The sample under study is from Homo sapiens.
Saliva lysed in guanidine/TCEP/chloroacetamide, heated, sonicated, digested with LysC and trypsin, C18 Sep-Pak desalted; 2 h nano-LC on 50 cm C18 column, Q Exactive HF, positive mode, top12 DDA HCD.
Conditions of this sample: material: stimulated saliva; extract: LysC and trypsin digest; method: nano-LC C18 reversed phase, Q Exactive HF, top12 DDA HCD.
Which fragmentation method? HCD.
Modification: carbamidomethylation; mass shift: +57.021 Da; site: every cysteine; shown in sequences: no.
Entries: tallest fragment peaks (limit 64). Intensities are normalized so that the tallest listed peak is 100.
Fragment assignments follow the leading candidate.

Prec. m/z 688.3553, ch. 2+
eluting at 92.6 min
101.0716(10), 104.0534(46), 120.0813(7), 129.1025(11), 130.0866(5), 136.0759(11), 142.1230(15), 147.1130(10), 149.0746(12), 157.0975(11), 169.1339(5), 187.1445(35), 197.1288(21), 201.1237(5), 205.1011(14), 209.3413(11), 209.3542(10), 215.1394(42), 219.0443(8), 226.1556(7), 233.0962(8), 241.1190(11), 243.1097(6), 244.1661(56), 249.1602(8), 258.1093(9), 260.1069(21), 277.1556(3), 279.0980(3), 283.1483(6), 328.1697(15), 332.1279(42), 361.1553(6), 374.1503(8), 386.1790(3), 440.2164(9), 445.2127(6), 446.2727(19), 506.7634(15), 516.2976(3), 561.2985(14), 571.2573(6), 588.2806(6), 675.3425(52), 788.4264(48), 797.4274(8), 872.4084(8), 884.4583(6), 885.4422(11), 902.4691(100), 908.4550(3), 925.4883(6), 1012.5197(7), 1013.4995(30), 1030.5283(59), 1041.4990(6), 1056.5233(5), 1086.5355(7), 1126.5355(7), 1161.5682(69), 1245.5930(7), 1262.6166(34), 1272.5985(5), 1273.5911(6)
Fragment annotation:
imm. Q 101.0716
imm. M 104.0534
a2 187.1445
b2-H2O 197.1288
int TM-CO 205.1011
b2 215.1394
int TM 233.0962
int QN 243.1097
int MQ 260.1069
b3-H2O 328.1697
int TMQ 361.1553
int MQN 374.1503
int NDR 386.1790
y4 446.2727
y9-H2O++ 506.7634
y5 561.2985
b5-NH3 571.2573
b5 588.2806
y6 675.3425
y7 788.4264
y8-H2O 884.4583
y8-NH3 885.4422
y8 902.4691
y9-H2O 1012.5197
y9-NH3 1013.4995
y9 1030.5283
b9 1086.5355
y10 1161.5682
y11-NH3 1245.5930
y11 1262.6166
Best hit: LTMQNLNDRLAS (prob. 50%); ITMQNLNDRLAS (prob. 50%)
I/L variants: identical fragment masses.